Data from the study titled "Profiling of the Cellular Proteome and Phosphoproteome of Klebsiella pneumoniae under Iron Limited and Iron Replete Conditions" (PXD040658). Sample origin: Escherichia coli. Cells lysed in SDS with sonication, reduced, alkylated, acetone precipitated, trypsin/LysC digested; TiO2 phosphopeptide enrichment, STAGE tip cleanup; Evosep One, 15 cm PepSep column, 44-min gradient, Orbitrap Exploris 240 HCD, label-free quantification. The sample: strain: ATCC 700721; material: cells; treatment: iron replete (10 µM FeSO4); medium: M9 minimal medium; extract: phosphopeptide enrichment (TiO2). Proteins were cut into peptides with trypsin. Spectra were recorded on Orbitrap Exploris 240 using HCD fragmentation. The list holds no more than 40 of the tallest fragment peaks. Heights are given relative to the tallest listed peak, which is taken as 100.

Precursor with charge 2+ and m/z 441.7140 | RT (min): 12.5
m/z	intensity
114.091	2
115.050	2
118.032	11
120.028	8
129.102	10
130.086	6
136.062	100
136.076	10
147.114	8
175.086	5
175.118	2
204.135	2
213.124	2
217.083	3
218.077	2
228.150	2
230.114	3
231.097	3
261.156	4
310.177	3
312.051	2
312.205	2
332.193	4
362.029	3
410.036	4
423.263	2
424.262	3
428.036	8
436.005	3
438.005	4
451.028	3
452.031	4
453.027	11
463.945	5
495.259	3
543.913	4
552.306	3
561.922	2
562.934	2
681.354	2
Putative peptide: GGSEELYK
Confidence: probable
Other contenders: -
Mass error: +0.4 ppm | Intensity explained: 18% | Backbone bonds with an ion: 6 of 7 | Protein match: Serine hydroxymethyltransferase (glyA, Q8XA55) | Protein's organism: Escherichia coli | Precursor neutral mass: 881.413 Da | Order not fixed by the main ion series: none
Assignments:
115.050,b2
129.102,y1-H2O
130.086,y1-NH3
136.076,Imm-Y
147.114,y1
310.177,y2
423.263,y3
552.306,y4
681.354,y5